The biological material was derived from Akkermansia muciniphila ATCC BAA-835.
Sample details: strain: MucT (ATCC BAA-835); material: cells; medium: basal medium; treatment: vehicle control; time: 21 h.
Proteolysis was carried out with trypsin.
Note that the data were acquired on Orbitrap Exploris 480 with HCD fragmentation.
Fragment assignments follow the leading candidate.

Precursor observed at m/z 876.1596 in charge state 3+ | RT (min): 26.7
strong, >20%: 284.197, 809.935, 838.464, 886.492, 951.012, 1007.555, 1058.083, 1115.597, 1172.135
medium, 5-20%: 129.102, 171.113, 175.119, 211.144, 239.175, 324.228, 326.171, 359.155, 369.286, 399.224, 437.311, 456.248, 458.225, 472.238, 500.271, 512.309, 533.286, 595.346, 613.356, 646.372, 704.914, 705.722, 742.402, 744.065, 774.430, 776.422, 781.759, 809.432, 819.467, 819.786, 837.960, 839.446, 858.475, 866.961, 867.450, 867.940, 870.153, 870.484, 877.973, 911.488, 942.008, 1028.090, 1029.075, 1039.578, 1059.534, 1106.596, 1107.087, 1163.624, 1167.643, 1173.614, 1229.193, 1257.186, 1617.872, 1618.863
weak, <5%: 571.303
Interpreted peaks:
y1 175.12
y5 533.29
y6 646.37
y7 774.43
y8 911.49
y8++ 456.25
y9 1039.58
y10 1167.64
y12++ 704.91
y14++ 837.96
y15++ 886.49
y16++ 951.01
y17++ 1007.56
y18++ 1058.08
y19++ 1115.60
y20++ 1172.14
y20+++ 781.76
y22++ 1257.19
y22+++ 838.46
b2 171.11
b3 284.20
b5 512.31
b6 613.36
y15-NH3++ 877.97
y16-H2O++ 942.01
y19-H2O++ 1106.60
y19-NH3++ 1107.09
y20-NH3++ 1163.62
b6-H2O 595.35
precursor-H2O+++ 870.15
precursor-NH3+++ 870.48
internal-GLID 399.22
Interpretation: IGLIDTLEPHELKQKHQIAGMVR, 0.99
Formula: C116H196N34O33S
Precursor error: +5.5 ppm
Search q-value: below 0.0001
Organism: Akkermansia muciniphila
Observed mass: 2625.457 Da